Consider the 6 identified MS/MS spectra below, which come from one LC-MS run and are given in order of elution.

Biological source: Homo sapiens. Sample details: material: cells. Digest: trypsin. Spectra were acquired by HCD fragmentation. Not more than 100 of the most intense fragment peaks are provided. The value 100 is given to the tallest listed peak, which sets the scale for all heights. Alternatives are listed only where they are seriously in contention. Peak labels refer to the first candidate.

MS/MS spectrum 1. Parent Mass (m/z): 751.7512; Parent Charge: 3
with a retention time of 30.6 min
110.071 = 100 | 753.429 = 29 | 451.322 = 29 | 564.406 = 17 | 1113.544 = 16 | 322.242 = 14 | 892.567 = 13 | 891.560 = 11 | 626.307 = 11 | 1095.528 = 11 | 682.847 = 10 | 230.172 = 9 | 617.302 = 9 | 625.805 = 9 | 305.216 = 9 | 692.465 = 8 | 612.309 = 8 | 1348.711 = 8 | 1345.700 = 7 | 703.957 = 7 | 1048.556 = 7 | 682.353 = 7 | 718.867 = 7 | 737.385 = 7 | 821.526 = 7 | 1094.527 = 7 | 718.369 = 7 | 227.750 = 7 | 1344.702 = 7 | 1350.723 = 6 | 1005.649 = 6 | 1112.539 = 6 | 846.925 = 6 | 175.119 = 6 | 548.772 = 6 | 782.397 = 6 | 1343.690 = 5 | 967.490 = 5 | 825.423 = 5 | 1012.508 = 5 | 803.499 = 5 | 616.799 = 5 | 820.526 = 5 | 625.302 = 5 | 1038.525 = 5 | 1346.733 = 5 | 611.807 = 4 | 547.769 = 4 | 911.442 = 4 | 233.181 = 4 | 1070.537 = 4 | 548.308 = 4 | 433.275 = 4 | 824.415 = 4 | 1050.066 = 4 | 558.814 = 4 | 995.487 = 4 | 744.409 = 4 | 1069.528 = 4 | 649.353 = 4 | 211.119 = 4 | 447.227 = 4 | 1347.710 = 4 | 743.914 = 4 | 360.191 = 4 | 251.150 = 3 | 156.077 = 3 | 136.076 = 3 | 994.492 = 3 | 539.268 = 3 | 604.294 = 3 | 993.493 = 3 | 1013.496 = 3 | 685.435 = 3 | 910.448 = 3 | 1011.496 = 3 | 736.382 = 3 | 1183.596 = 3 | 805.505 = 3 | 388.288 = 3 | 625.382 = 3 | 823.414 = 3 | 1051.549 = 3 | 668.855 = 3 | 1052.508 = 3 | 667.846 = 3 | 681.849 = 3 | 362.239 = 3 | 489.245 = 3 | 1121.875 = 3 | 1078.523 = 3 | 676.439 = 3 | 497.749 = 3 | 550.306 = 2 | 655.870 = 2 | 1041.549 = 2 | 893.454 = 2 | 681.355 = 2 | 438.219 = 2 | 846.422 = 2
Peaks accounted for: 110.071 [imm H], 305.216 [cleaved tag], 433.275 [b1], 451.322 [y1], 548.308 [b2], 564.406 [y2], 625.302 [b9(2+)], 649.353 [b3], 681.849 [b10(2+)], 692.465 [y3], 718.369 [b4-H2O], 736.382 [b4], 803.499 [y4-NH3], 820.526 [y4], 823.414 [b5], 891.560 [y5], 893.454 [b14-NH3(2+)], 910.448 [b6], 993.493 [b7-H2O], 994.492 [b7-H2O M+1], 995.487 [b7-H2O M+2], 1011.496 [b7], 1094.527 [b8-H2O], 1095.528 [b8-NH3], 1112.539 [b8]
Top candidate: (tmtpro)-QDTSSSTTHLAQQLK(tmtpro)
Confidence in the match: 0.99
Lower-ranked matches: none

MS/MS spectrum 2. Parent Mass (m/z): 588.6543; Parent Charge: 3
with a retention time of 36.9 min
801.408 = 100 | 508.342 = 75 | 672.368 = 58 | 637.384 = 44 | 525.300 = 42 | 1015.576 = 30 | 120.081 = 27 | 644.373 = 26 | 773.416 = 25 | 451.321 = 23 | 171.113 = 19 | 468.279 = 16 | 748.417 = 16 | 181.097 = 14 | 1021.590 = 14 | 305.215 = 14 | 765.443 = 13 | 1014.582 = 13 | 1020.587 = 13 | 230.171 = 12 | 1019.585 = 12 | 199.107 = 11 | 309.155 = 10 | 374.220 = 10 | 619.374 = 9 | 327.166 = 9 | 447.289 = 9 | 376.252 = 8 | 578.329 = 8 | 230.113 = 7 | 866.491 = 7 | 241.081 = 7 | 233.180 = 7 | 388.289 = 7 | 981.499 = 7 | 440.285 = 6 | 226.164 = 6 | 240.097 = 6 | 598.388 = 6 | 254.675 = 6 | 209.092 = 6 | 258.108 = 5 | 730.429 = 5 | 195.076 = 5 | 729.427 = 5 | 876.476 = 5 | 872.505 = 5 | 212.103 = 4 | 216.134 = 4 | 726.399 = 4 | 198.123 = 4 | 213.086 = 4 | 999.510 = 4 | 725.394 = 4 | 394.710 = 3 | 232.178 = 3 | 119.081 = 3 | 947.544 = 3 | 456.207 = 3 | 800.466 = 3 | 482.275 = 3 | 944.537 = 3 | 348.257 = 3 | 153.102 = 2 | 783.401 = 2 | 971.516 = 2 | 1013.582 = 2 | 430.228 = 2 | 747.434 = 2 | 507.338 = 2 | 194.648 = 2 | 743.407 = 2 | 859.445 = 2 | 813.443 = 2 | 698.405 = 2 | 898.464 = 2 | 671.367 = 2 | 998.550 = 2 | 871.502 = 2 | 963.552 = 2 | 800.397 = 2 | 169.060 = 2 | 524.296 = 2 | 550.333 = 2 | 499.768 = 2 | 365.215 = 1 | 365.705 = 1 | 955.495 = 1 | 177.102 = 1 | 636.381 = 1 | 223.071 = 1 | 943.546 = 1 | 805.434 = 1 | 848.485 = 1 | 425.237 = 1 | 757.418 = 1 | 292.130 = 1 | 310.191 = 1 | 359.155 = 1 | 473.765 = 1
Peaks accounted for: 120.081 [imm F], 171.113 [int PT-CO], 181.097 [int PT-H2O], 199.107 [int PT], 212.103 [int TQ-H2O], 226.164 [y1(2+)], 230.113 [int TQ], 240.097 [int QE-H2O], 254.675 [y2(2+)], 258.108 [int QE], 305.215 [cleaved tag], 309.155 [int PTQ-H2O], 310.191 [y3-H2O(2+)], 327.166 [int PTQ], 359.155 [int TQE], 374.220 [y4-H2O(2+)], 425.237 [y5-NH3(2+)], 440.285 [a1], 451.321 [y1], 456.207 [int EPTQ], 468.279 [b1], 473.765 [y6-NH3(2+)], 482.275 [y6(2+)], 508.342 [y2], 525.300 [b2], 619.374 [y3-H2O], 637.384 [y3], 644.373 [a3], 672.368 [b3], 747.434 [y4-H2O], 748.417 [y4-NH3], 765.443 [y4], 773.416 [a4], 783.401 [b4-H2O], 801.408 [b4], 848.485 [y5-H2O], 866.491 [y5], 898.464 [b5], 963.552 [y6], 971.516 [a6], 981.499 [b6-H2O], 999.510 [b6]
Top candidate: (tmtpro)-YGFEPTQEGK(tmtpro)
Confidence in the match: 0.99
Lower-ranked matches: none

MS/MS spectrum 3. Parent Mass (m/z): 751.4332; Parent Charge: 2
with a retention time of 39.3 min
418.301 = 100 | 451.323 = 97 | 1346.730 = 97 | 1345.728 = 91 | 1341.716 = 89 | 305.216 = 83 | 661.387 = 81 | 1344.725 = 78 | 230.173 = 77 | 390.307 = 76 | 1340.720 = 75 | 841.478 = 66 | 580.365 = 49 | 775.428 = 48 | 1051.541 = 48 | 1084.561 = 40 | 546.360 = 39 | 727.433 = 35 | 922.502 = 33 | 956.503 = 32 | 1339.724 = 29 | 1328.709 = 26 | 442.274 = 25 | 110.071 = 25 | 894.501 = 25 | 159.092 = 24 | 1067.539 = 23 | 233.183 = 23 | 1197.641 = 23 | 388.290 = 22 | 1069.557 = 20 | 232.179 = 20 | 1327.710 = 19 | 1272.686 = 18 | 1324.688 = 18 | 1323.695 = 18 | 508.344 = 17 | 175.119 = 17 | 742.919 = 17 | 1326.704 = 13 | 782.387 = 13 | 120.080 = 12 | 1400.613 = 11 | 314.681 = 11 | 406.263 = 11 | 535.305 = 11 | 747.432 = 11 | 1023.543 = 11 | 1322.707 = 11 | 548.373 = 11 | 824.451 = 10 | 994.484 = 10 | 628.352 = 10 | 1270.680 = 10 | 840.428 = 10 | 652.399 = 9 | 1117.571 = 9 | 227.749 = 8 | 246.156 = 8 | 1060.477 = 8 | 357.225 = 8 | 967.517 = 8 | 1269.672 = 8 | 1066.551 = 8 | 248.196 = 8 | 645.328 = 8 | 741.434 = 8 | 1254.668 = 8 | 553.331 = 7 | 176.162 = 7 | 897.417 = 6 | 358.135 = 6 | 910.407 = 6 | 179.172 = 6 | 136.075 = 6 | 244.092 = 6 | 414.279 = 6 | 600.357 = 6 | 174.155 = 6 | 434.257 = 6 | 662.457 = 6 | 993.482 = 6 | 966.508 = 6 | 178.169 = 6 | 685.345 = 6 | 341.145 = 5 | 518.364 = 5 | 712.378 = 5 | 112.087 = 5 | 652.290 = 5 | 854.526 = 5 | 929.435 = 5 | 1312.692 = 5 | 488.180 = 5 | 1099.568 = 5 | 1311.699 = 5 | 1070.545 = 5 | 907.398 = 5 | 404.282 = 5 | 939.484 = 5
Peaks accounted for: 120.080 [imm F], 305.216 [cleaved tag], 358.135 [int QDN], 390.307 [a1], 418.301 [b1], 451.323 [y1], 518.364 [a2], 546.360 [b2], 580.365 [y2], 661.387 [b3], 727.433 [y3], 742.919 [precursor-NH3(2+)], 747.432 [a4], 775.428 [b4], 824.451 [y4-NH3], 841.478 [y4], 894.501 [a5], 922.502 [b5], 939.484 [y5-NH3], 956.503 [y5], 1023.543 [a6], 1051.541 [b6], 1066.551 [y6-H2O], 1067.539 [y6-NH3], 1084.561 [y6]
Top candidate: (tmtpro)-IQDNFEK(tmtpro)
Confidence in the match: 0.99
Lower-ranked matches: none

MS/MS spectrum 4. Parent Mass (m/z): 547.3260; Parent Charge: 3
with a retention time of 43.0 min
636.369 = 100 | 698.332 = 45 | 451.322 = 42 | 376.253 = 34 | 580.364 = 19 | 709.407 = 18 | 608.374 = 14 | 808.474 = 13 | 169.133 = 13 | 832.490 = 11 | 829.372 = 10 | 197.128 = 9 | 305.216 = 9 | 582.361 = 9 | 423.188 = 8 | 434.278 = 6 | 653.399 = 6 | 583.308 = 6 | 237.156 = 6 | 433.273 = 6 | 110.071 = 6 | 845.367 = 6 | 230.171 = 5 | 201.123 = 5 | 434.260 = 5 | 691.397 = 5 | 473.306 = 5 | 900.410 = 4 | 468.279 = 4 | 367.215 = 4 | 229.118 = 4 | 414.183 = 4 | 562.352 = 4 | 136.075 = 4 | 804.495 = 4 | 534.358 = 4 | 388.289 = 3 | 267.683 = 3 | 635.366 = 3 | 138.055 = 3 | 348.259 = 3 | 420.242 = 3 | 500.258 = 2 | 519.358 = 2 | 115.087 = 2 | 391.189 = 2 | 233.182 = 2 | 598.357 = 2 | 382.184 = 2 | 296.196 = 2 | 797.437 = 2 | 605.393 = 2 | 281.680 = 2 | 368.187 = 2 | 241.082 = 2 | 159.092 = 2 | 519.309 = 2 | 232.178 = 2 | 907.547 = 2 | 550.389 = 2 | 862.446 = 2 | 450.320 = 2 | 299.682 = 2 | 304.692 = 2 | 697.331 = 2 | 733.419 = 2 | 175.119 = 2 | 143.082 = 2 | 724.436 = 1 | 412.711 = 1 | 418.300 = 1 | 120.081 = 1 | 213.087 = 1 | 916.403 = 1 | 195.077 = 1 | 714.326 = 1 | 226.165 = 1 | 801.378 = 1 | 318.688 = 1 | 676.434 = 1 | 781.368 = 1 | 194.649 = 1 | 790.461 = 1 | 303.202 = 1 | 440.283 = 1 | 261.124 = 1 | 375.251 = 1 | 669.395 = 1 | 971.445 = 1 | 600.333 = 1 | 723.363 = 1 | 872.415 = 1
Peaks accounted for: 136.075 [imm Y], 169.133 [int PV-CO], 197.128 [int PV], 201.123 [int VE-CO], 226.165 [y1(2+)], 229.118 [int VE], 261.124 [int PY], 281.680 [y2-H2O(2+)], 296.196 [int PVV], 305.216 [cleaved tag], 348.259 [a1], 376.253 [b1], 451.322 [y1], 473.306 [b2], 562.352 [y2-H2O], 580.364 [y2], 608.374 [a3], 636.369 [b3], 691.397 [y3-H2O], 709.407 [y3], 733.419 [b4], 790.461 [y4-H2O], 804.495 [a5], 808.474 [y4], 832.490 [b5], 907.547 [y5]
Top candidate: (tmtpro)-APYPVVEEK(tmtpro)
Confidence in the match: 0.99
Lower-ranked matches: none

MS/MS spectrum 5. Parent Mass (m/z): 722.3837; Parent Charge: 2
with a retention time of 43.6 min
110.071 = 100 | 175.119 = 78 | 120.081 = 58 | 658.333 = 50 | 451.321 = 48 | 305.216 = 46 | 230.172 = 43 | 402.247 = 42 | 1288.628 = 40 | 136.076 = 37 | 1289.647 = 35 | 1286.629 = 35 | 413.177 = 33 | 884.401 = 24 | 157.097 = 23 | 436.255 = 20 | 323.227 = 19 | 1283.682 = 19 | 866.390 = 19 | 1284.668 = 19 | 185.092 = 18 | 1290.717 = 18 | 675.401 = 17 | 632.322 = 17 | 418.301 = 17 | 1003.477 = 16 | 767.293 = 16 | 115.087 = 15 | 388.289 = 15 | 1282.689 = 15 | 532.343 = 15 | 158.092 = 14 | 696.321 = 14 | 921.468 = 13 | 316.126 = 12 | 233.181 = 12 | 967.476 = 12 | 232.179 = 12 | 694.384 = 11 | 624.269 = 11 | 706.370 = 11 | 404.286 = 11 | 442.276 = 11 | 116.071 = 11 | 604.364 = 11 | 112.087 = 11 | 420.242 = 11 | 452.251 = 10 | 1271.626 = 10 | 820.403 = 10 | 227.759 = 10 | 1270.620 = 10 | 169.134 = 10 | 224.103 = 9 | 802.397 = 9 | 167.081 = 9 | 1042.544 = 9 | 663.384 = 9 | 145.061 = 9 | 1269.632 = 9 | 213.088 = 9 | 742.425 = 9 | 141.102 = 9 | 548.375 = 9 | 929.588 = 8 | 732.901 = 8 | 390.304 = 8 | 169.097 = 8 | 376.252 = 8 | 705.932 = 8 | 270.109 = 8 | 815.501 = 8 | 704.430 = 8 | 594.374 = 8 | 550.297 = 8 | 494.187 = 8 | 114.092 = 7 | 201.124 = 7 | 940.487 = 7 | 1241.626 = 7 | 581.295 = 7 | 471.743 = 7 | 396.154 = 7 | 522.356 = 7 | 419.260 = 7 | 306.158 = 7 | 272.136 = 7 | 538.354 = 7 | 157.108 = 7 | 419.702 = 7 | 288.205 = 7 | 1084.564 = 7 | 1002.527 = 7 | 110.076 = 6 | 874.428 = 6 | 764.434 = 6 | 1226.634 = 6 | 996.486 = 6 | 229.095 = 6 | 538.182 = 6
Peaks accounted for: 112.087 [imm R-NH3], 136.076 [imm Y], 157.108 [y1-H2O], 158.092 [y1-NH3], 175.119 [y1], 288.205 [y2], 305.216 [cleaved tag], 402.247 [y3], 436.255 [b1], 550.297 [b2], 663.384 [b3], 764.434 [b4], 1269.632 [b8]
Top candidate: (tmtpro)-MNITYDNLR
Confidence in the match: 0.90
Lower-ranked matches: none

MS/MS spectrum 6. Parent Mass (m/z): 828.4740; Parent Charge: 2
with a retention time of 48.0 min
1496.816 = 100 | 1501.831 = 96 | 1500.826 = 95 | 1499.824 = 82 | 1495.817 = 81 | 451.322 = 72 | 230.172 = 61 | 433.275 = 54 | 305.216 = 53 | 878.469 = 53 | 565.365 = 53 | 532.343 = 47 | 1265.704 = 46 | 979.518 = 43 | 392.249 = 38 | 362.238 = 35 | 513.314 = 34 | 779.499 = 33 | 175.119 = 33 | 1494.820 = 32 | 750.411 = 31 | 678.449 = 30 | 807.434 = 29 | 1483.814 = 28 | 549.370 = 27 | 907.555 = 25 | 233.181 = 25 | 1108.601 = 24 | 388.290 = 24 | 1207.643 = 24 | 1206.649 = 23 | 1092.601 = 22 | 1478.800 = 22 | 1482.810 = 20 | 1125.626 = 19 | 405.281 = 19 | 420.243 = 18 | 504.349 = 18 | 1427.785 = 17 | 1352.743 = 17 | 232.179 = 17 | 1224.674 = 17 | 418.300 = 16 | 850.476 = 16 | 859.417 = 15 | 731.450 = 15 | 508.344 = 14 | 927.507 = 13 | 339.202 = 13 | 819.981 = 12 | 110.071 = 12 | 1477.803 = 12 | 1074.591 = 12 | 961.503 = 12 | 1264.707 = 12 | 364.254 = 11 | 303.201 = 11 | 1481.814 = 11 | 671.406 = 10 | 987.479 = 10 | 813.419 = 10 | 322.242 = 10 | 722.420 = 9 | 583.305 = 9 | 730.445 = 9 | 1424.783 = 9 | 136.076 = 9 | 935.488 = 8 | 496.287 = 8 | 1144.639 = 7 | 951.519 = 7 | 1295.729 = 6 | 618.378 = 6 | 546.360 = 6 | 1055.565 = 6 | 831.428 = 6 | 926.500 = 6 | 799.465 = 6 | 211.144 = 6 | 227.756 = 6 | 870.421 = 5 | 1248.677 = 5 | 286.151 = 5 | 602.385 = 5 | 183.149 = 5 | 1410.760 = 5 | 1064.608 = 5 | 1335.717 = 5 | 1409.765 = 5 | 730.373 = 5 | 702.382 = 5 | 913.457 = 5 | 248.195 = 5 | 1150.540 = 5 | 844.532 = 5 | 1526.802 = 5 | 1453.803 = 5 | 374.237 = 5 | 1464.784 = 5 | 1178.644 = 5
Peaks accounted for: 175.119 [y1], 286.151 [y2-NH3], 305.216 [cleaved tag], 364.254 [a1], 392.249 [b1], 496.287 [y4-NH3], 513.314 [y4], 602.385 [b3], 730.445 [b4], 813.419 [y7], 926.500 [y8], 1125.626 [b8-H2O], 1264.707 [y11], 1464.784 [b11-NH3], 1481.814 [b11]
Top candidate: (tmtpro)-SPLQLGNEPLQR
Confidence in the match: 0.90
Lower-ranked matches: none